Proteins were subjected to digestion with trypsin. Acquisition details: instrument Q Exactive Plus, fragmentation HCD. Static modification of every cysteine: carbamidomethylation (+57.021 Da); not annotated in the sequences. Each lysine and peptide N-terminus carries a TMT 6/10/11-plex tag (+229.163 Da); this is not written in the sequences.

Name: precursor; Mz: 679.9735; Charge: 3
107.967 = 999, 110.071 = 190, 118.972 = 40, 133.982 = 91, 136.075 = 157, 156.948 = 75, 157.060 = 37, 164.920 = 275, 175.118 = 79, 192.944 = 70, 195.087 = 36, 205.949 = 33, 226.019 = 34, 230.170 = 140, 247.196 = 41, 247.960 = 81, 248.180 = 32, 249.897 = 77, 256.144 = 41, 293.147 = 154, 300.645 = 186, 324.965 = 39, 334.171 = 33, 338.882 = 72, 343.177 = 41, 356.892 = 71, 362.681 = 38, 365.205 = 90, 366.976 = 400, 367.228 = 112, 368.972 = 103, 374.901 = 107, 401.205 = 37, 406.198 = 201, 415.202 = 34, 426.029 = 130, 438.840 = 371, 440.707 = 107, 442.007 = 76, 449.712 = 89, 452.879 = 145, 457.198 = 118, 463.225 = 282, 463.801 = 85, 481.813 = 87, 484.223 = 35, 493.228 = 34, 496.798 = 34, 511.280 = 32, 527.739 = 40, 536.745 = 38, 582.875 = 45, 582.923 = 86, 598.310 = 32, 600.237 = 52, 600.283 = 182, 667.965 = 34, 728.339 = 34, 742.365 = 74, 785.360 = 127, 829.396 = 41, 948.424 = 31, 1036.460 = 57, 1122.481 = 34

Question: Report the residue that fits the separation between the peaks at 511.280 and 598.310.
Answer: Gap: 87.030 | Match: serine (S) | Residue mass: 87.032

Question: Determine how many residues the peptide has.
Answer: Number of residues: 19.

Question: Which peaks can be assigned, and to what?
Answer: 175.118 -> y1, 463.225 -> y5, 600.283 -> y6, 300.645 -> y6^2+, 728.339 -> y7, 785.360 -> y8, 948.424 -> y9, 1122.481 -> y11, 367.228 -> b1, 511.280 -> b3, 256.144 -> b3^2+, 598.310 -> b4, 343.177 -> b5^2+, 742.365 -> b6, 829.396 -> b7, 415.202 -> b7^2+, 334.171 -> b5-H2O^2+, 362.681 -> b6-H2O^2+, 449.712 -> b8-H2O^2+, 493.228 -> b9-H2O^2+, 536.745 -> b10-H2O^2+, 110.071 -> immonium H, 136.075 -> immonium Y, 230.170 -> whole tag

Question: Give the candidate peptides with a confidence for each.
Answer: HGSSSGSSSSYGQHGSGSR (near certain)

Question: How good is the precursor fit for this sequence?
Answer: From the calculated m/z, 679.9772, an error of -5.5 ppm follows.